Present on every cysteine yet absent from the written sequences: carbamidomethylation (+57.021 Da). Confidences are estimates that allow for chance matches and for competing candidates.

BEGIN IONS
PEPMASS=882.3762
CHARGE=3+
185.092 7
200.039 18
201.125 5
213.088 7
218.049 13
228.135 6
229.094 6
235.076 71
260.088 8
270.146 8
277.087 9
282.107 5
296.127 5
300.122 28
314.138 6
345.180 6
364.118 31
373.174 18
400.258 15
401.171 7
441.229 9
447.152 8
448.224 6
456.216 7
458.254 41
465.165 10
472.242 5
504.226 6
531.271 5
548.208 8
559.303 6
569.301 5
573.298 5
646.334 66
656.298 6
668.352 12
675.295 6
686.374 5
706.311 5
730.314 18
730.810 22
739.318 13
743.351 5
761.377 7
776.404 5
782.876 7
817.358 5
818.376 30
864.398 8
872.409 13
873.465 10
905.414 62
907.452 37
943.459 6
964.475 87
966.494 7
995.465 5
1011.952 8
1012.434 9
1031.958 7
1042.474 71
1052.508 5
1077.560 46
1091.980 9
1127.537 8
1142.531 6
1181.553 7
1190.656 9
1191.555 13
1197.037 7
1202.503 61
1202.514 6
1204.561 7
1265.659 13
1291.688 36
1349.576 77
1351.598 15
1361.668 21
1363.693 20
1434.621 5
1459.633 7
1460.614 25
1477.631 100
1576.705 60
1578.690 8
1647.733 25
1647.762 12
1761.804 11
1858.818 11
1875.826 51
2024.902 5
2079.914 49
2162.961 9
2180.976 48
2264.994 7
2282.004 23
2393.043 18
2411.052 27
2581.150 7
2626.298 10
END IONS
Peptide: SM[Oxidation]ETTGFNNAVQFCHSGDSTPWR
Certainty: 99%
Mods: oxidation on M2
Elemental formula: C111H161N33O39S2
Error: -0.1 ppm
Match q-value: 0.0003
Identified fragments:
internal VQ: 228.135
internal NN: 229.094
b2: 235.076
internal SGD: 260.088
internal M[Oxidation]E: 277.087
b3-64: 300.122
b3: 364.118
b4-64: 401.171
y3-17: 441.229
b4-18: 447.152
y3: 458.254
b4: 465.165
b5-18: 548.208
y4: 559.303
y5: 646.334
y11(2+): 675.295
b7-64: 706.311
y12-18(2+): 730.314
y12-17(2+): 730.810
y12(2+): 739.318
y6-18: 743.351
y7: 818.376
y8: 905.414
y17(2+): 1011.952
y18-17(2+): 1031.958
y9: 1042.474
y21-18(2+): 1197.037
y10: 1202.503
y11: 1349.576
y12-18: 1459.633
y12-17: 1460.614
y12: 1477.631
y13: 1576.705
y14: 1647.733
y16-17: 1858.818
y16: 1875.826
y18: 2079.914
y19-18: 2162.961
y19: 2180.976
y20-17: 2264.994
y20: 2282.004
y21-18: 2393.043
y21: 2411.052

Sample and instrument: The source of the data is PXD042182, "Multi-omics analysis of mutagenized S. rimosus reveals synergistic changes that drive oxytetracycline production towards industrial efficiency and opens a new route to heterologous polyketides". The material is from Streptomyces rimosus subsp. rimosus. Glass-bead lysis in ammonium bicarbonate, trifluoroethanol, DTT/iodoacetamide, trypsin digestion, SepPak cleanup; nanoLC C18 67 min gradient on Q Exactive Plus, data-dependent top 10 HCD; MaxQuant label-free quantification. Conditions of this sample: material: cells. Peptides were produced with trypsin as the protease. Processing: isotope clusters collapsed and converted to charge 1; other peaks left as measured.